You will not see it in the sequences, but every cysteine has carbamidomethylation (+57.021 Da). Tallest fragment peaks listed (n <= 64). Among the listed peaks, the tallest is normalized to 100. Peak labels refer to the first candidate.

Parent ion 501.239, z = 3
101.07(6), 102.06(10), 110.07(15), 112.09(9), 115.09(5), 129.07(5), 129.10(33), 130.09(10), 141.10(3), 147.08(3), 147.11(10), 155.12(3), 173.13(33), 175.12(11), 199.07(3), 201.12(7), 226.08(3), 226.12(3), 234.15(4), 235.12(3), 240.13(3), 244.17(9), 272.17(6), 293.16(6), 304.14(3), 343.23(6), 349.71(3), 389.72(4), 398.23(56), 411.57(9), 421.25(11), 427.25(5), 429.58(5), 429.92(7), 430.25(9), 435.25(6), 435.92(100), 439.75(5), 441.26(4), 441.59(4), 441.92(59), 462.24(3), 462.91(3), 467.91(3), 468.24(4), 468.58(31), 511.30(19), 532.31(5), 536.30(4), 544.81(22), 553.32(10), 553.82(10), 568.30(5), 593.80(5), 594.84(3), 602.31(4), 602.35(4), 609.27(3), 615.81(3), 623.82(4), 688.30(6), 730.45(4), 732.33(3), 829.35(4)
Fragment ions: 175.12 [y_1] | 201.12 [b_2] | 609.27 [b_5] | 293.16 [y_5-H3PO4^2] | 349.71 [y_6-H3PO4^2] | 398.23 [y_7-H3PO4^2] | 602.31 [y_10-H3PO4^2] | 511.30 [b_5-H3PO4] | 688.30 [b_6-H2O] | 389.72 [b_8-H3PO4^2] | 173.13 [a_2] | 244.17 [a_3] | 468.58 [precursor-H3PO4^3] | 101.07 [imm. Q] | 112.09 [imm. R-NH3]
Potential peptides:
* TVART(ph)PLGQRS(ph)R (confidence 0.98)
Molecular formula: C55H102N22O23P2; Monoisotopic mass: 1500.6963 Da; Explained intensity: 31%; Bonds covered: 3 of 11; Precursor neutral mass: 1500.695 Da; Order not fixed by the main ion series: T1-V2, A3-T5, P6-S11

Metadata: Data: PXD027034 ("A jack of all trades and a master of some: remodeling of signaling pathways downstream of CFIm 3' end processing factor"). Taxon: Homo sapiens. The sample: material: cultured cells (cell line). Data acquired on Q Exactive HF.